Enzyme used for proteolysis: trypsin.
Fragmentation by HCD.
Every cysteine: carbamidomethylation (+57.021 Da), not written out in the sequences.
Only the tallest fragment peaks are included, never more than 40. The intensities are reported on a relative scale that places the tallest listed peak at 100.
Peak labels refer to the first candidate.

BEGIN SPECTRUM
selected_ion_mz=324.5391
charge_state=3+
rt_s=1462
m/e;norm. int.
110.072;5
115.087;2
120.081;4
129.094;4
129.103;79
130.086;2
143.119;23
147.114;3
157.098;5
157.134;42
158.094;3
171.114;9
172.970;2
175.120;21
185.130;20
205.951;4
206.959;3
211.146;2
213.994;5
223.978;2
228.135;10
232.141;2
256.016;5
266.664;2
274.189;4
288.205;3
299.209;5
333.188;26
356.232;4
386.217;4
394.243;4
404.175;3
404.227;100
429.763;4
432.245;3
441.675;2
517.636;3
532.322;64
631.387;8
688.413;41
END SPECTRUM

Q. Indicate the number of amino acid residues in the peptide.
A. Number of residues: 10.

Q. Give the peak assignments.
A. y1 +R 175.120, y2 +G 232.141, y3 +T 333.188, y4 +A 404.227, y5 +K 532.322, y5 2+ 266.664, y6 +V 631.387, y7 +G 688.413, y8 2+ +V 394.243, y9 2+ +A 429.763, b2 +LA 185.130, y1-NH3 158.094, y4-H2O 386.217, a2 157.134, int. VG-CO 129.103, int. AV-CO 143.119, int. VG 157.098, int. AV 171.114, int. AVG 228.135, int. VKA 299.209, int. GVKA 356.232

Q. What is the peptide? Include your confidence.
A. LAVGVKATGR [almost certain]

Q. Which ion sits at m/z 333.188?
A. m/z 333.188 corresponds to y3, i.e. the last 3 residues (TGR), charge 1+.

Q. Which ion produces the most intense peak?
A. Ion y4 is the peak at m/z 404.227: the last 4 residues (ATGR), charge 1+.

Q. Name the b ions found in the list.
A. b2.

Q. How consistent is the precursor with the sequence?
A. Taking 324.5381 as the calculated m/z, the error equals +3.2 ppm.